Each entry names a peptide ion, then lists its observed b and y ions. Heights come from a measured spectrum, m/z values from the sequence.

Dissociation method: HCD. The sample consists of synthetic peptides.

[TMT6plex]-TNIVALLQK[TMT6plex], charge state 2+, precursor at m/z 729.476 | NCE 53
331.218   500 b1
376.276   240 y1
445.261   999 b2
504.334   110 y2
558.345   529 b3
617.418   60 y3
657.413   350 b4
728.450   200 b5
730.502   20 y4
801.540   20 y5
841.534   20 b6

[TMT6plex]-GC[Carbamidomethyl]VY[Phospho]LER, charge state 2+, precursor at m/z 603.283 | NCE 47
175.119   999 y1
287.192   140 b1
304.162   100 y2
417.246   70 y3
447.222   589 b2
546.291   589 b3
660.275   40 y4
759.344   30 y5
789.320   160 b4

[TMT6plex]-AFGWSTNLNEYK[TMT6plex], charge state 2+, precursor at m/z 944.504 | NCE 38
301.207   999 b1
376.276   669 y1
448.276   549 b2
505.297   659 b3
539.339   639 y2
668.382   240 y3
691.377   350 b4
778.409   270 b5
782.425   400 y4
879.456   130 b6
895.509   200 y5
993.499   370 b7
1009.552   140 y6
1106.583   150 b8
1110.599   110 y7
1197.631   200 y8
1220.626   110 b9
1349.669   130 b10
1383.711   40 y9
1440.732   70 y10
1512.732   30 b11
1587.800   50 y11

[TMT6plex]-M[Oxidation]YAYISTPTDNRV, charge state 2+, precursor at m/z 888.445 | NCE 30
274.187   20 y2
377.206   150 b1
388.230   999 y3
503.257   20 y4
540.269   70 b2
611.306   100 b3
701.358   150 y6
774.369   100 b4
802.405   70 y7
829.906   70 b12 2+
887.453   100 b5
889.437   200 y8
974.485   40 b6
1002.521   90 y9
1075.533   50 b7
1165.585   110 y10
1236.622   80 y11
1388.661   80 b10
1399.685   80 y12

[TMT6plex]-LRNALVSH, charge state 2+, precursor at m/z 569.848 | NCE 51
156.077   999 y1
243.109   170 y2
342.721   100 b4 2+
343.254   130 b1
499.355   70 b2
613.398   100 b3
684.435   110 b4
797.519   30 b5

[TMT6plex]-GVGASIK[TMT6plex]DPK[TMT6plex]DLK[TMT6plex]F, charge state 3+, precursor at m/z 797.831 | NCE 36
287.192   30 b1
386.260   50 b2
443.282   20 b3
514.319   20 b4
523.344   20 y2
536.350   40 b7 2+
593.863   519 b8 2+
601.351   30 b5
603.387   999 y6 2+
636.428   160 y3
660.900   10 y7 2+
714.435   20 b6
751.455   30 y4
821.019   20 b10 2+
839.529   30 y8 2+
878.532   150 b11 2+
935.074   20 b12 2+
939.587   20 y10 2+
1003.616   20 y12 2+
1071.693   30 b7
1108.713   20 y5
1186.720   370 b8
1205.766   200 y6
1320.793   10 y7

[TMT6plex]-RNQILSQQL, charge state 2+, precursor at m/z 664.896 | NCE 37
132.102   111 y1
260.160   148 y2
371.232   185 b4 2+
386.271   37 b1
427.774   370 b5 2+
471.290   333 b6 2+
500.314   37 b2
535.319   666 b7 2+
599.349   518 b8 2+
628.373   999 b3
741.457   148 b4
854.541   185 b5
941.573   111 b6
1069.632   222 b7

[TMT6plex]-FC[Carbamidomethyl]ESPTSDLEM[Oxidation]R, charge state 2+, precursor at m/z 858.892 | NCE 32
175.119   629 y1
322.154   200 y2
377.239   370 b1
451.197   10 y3
537.269   190 b2
564.281   310 y4
666.312   480 b3
753.344   539 b4
951.444   100 b6
964.440   80 y8
1038.476   80 b7
1051.472   110 y9
1153.503   999 b8
1180.515   30 y10
1266.587   180 b9
1340.546   70 y11
1395.630   400 b10

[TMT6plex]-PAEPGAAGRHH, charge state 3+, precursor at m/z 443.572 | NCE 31
156.077   999 y1
289.151   50 y5 2+
293.136   50 y2
324.670   70 y6 2+
398.260   190 b2
401.707   230 y8 2+
506.258   130 y4
518.790   150 b9 2+
527.303   589 b3
577.295   210 y5
587.320   140 b10 2+
648.332   110 y6
681.377   200 b5
705.354   190 y7
752.414   60 b6
802.407   100 y8

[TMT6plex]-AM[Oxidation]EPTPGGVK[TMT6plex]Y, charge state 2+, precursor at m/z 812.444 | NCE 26
301.207   310 b1
425.255   40 y6 2+
448.243   200 b2
524.305   40 y8 2+
539.339   310 y2
577.285   739 b3
638.407   50 y3
662.344   30 y10 2+
674.338   30 b4
695.429   80 y4
721.908   999 b10 2+
752.450   40 y5
775.386   370 b5
849.503   769 y6
929.460   40 b7
950.551   40 y7
1047.604   799 y8
1085.550   110 b9
1176.646   120 y9
1323.682   90 y10

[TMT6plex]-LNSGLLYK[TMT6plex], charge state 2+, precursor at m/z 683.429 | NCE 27
343.254   999 b1
376.276   759 y1
457.297   470 b2
539.339   569 y2
544.329   340 b3
601.351   250 b4
652.423   500 y3
714.435   569 b5
822.529   390 y5
827.519   539 b6
909.561   290 y6
990.582   360 b7
1023.604   719 y7